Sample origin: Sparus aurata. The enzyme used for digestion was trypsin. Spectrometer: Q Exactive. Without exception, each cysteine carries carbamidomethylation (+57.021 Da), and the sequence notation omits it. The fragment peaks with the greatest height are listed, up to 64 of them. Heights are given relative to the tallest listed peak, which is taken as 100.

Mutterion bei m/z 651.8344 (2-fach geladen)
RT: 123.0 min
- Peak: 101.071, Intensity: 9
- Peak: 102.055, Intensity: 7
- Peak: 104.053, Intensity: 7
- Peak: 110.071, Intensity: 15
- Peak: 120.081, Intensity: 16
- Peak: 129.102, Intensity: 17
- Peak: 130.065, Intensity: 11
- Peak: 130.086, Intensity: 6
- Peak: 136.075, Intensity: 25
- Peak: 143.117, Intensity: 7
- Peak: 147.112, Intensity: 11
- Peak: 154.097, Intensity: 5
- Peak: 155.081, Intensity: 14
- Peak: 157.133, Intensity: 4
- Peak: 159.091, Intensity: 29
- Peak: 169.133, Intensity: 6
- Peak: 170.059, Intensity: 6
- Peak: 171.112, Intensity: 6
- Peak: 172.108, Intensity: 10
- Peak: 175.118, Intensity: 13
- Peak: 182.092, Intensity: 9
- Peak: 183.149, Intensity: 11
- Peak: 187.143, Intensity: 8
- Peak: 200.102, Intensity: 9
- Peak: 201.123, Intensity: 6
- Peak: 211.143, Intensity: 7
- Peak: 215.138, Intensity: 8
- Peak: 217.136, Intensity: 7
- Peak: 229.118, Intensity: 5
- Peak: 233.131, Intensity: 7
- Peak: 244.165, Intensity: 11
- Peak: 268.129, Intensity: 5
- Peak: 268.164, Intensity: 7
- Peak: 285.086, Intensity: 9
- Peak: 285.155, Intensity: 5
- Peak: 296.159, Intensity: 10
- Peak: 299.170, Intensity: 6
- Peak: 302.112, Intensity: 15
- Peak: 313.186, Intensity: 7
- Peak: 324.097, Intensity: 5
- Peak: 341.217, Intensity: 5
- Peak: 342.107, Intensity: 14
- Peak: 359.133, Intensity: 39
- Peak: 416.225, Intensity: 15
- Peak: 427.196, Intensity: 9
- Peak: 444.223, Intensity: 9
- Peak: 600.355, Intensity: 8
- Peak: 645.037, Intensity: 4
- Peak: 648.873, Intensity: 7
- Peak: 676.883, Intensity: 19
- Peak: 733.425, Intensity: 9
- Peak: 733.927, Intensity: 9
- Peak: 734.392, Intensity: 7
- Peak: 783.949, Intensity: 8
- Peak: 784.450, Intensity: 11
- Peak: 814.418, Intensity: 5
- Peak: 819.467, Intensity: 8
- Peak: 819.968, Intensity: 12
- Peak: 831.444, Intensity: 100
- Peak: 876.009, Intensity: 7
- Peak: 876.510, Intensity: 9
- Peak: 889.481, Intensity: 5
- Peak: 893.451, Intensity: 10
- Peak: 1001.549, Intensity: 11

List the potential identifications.
WDGLPGFQNLR
Probability: 99%
Alternative assignments: none

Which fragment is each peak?
- y1, 175.12
- y6, 734.39
- y7, 831.44
- y7 2+, 416.23
- y9, 1001.55
- b2, 302.11
- b3, 359.13
- y7-NH3, 814.42
- internal GLP, 268.16
- imm(Q), 101.07
- imm(F), 120.08
- imm(W), 159.09

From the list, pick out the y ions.
y1, y6, y7 and y9.

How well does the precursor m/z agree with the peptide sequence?
Against the calculated m/z of 651.8331, the error is +2.0 ppm.